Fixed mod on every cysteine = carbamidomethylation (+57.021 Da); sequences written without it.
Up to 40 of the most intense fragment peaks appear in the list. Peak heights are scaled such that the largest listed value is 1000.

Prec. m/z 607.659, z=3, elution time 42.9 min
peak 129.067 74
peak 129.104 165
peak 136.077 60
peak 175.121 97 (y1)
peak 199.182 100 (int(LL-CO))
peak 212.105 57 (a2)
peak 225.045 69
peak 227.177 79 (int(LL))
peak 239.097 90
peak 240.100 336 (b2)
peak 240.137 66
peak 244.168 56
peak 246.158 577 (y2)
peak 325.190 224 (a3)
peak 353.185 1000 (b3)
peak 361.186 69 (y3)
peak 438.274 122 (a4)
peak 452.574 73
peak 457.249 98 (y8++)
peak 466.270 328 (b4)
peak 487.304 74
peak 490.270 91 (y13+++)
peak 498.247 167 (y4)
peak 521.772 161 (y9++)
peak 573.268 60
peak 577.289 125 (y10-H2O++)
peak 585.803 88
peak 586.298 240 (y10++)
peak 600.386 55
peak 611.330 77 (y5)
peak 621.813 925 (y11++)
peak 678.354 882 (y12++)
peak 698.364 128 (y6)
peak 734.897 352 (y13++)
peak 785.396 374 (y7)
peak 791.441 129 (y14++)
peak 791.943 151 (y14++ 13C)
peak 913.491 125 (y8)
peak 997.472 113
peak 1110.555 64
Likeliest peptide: [Gln->pyro-Glu]-QQLLLAEEKSSIHDAR (99%)
PTMs: cyclisation to pyroglutamate on the N-terminus | Elemental formula: C78H129N23O27 | Bonds covered: 14 of 15 | Source protein: Serine/threonine-protein kinase 40 (STK40, Q8N2I9) | Location: 381-396 | Organism: Homo sapiens | Neutral mass: 1819.955 Da | Residues the ladder does not order: Q1-Q2

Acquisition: This one is from Homo sapiens. Enzymatic digestion was performed using trypsin. Fragmented by HCD.